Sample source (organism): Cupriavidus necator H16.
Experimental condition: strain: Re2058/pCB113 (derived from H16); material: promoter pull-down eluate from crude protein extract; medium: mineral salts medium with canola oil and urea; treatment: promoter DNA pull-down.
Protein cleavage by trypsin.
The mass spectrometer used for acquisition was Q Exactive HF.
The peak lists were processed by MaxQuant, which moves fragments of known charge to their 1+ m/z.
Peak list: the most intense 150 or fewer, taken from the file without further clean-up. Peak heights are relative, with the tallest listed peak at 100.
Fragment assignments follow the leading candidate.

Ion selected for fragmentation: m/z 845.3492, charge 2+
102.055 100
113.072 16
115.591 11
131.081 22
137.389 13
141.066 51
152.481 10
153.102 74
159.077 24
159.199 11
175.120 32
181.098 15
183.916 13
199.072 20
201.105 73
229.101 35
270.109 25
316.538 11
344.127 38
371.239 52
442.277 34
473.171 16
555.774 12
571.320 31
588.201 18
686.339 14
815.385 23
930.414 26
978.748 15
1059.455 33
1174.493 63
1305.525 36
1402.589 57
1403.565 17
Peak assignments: 175.120 is y1 | 371.239 is y3 | 442.277 is y4 | 571.320 is y5 | 686.339 is y6 | 815.385 is y7 | 930.414 is y8 | 1059.455 is y9 | 1174.493 is y10 | 1305.525 is y11 | 1402.589 is y12 | 159.077 is b2 | 141.066 is b2-H2O | 270.109 is b3-H2O | 131.081 is a2 | 201.105 is internal-PM-CO | 229.101 is internal-PM | 344.127 is internal-PMD | 473.171 is internal-EPMD | 588.201 is internal-PMDED | 102.055 is Imm-E
Putative peptide: ASEPMDEDEDEAPVR
Estimated probability: 99%
PTMs: none
Formula: C67H104N18O31S
Calculated mass: 1688.6836 Da
Share of listed intensity explained: 77%
Bond coverage: 12 of 14
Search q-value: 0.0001
Taxon: Cupriavidus necator
Measured neutral mass: 1688.684 Da
Order not shown by the fragments: A1-S2, P13-V14